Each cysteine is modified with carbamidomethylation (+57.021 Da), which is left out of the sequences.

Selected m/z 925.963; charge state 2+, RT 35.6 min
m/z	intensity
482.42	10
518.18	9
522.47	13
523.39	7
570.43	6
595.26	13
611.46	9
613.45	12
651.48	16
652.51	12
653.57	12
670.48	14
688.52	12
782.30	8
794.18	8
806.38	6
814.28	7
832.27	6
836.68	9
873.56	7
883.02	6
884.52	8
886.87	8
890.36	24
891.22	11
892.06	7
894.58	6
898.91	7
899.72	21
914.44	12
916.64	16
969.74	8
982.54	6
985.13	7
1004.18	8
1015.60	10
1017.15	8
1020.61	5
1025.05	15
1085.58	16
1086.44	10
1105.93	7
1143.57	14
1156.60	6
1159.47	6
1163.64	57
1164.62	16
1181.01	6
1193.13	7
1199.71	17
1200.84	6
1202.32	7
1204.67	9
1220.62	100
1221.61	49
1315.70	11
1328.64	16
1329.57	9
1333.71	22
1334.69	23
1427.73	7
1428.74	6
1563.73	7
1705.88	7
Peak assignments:
- 1163.64: y10
- 1220.62: y11
- 1333.71: y12
- 1563.73: y14
- 518.18: b5
- 688.52: b7
- 1015.60: b10
- 1143.57: b11
- 1315.70: y12-H2O
- 873.56: y16-H2O(2+)
- 613.45: b6-H2O
- 670.48: b7-H2O
- 1164.62: y10 M+1
- 1221.61: y11 M+1
- 1334.69: y12 M+1
Proposed sequence: STVTEIGPMVQDFIGEK - 99%
Backbone bonds with an ion: 6 of 16; Protein match: PTS glucitol/sorbitol transporter subunit IIA (B2M23_04060, A0A0U2MC79); Protein positions: 5-21; Organism: Eubacterium limosum; Neutral mass: 1849.911 Da

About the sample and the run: Sample from Eubacterium limosum. Sample conditions: strain: ATCC 8486; genome: CP019962.1; material: cells; treatment: gamma-butyrobetaine as growth substrate; dose: 50 mM; medium: defined anaerobic low salt medium. Digestion enzyme: trypsin. Spectra were acquired on Orbitrap Fusion. Expect fragment mass errors of up to 0.5 m/z.